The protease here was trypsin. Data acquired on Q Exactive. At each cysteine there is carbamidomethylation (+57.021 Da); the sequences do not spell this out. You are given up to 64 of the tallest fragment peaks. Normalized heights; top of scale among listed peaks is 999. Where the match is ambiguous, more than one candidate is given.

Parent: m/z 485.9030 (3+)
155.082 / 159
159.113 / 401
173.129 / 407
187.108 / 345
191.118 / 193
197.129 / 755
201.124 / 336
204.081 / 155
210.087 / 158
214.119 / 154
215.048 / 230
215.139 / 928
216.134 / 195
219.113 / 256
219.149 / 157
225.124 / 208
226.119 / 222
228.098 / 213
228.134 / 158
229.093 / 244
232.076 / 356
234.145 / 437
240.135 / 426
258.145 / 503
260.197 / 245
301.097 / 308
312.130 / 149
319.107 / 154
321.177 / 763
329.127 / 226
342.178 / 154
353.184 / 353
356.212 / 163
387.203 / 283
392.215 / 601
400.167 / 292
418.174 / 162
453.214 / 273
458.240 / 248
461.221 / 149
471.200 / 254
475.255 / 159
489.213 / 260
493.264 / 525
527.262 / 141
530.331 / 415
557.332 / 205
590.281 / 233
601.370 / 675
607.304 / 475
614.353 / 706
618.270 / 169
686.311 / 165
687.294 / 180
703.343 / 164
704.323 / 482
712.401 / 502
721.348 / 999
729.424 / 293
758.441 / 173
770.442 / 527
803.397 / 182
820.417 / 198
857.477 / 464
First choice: ACSVAFVNNTASSK
Conf.: secure
Also possible: none
Chemical formula: C60H98N18O22S | Precursor error: +3.3 ppm | Matched intensity: 42% | Cleavages seen: 11 of 13 | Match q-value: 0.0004 | Precursor neutral mass: 1454.687 Da
Annotation:
m/z 721.348: y7
m/z 321.177: y3
m/z 392.215: y4
m/z 493.264: y5
m/z 258.145: SVA internal
m/z 704.323: y7-NH3
m/z 607.304: y6
m/z 234.145: y2
m/z 240.135: SVA-H2O internal
m/z 232.076: b2
m/z 301.097: b3-H2O
m/z 400.167: b4-H2O
m/z 489.213: b5
m/z 471.200: b5-H2O
m/z 590.281: y6-NH3
m/z 820.417: y8
m/z 216.134: y2-H2O
m/z 803.397: y8-NH3
m/z 618.270: b6-H2O
m/z 703.343: y7-H2O
m/z 418.174: b4
m/z 475.255: y5-H2O
m/z 204.081: a2
m/z 319.107: b3
m/z 461.221: a5